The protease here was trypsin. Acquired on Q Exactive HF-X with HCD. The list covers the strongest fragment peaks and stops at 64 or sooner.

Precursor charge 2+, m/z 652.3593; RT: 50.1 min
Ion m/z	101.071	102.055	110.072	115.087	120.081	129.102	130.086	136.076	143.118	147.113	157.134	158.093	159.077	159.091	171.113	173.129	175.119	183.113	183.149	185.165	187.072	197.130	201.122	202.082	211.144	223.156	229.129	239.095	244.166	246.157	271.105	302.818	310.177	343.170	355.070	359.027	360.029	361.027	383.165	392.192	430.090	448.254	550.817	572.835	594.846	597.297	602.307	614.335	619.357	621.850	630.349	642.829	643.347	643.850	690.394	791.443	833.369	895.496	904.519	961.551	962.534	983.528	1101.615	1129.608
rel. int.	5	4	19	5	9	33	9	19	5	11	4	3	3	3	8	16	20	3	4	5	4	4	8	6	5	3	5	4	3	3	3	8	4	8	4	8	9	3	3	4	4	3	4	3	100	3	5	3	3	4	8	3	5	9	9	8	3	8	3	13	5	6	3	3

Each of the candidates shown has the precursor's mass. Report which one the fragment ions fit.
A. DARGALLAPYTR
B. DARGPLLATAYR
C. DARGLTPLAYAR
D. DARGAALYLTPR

Choice C, DARGLTPLAYAR. Count the b and y ions that match: 7 for A, 9 for B, 13 for C and 7 for D.

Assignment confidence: high, 99%
Fragment assignments: [(175.119, "y1"), (246.157, "y2"), (690.394, "y6"), (791.443, "y7"), (904.519, "y8"), (961.551, "y9"), (594.846, "y11 2+"), (187.072, "b2"), (343.170, "b3"), (614.335, "b6"), (895.496, "b9"), (448.254, "b9 2+"), (1129.608, "b11"), (158.093, "y1-NH3"), (229.129, "y2-NH3"), (392.192, "y3-NH3"), (550.817, "y10-NH3 2+"), (383.165, "b4-NH3"), (597.297, "b6-NH3"), (159.077, "a2"), (643.347, "precursor-H2O 2+"), (643.850, "precursor-NH3 2+"), (143.118, "int(GL-CO)"), (171.113, "int(GL)"), (183.149, "int(PL-CO)"), (211.144, "int(PL)"), (136.076, "Imm-Y")]